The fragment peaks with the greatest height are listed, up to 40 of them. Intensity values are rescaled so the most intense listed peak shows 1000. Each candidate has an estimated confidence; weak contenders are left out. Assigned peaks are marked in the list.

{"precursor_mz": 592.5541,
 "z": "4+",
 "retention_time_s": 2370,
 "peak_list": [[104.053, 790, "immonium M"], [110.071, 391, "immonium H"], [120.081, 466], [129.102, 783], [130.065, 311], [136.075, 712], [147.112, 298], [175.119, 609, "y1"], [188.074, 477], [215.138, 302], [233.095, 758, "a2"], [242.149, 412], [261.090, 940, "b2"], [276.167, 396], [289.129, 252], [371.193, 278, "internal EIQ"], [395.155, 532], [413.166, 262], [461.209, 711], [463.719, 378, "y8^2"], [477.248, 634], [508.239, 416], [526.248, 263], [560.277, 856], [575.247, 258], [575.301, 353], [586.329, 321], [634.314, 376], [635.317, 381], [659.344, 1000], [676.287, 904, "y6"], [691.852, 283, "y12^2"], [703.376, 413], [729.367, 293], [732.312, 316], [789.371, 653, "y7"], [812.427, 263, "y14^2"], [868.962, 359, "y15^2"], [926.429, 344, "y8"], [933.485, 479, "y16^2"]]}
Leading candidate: MEIQEIQLKEAKHIAEDADR
Match probability: 90%
Formula: C100H167N29O35S | Theoretical neutral mass: 2366.1900 Da | Precursor error: -1.1 ppm | Protein: Tropomyosin alpha-1 chain (TPM1, P09493) | Position in protein: 141-160 | Species: Homo sapiens | Precursor neutral mass: 2366.187 Da

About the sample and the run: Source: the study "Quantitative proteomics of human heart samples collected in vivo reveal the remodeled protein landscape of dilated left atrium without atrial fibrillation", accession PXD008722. Species of origin: Homo sapiens. Sample details: material: right atrium biopsy; clinical group: mitral valve regurgitation; fraction: 3. The protease used was trypsin. MS2 spectra: HCD, acquired on Q Exactive.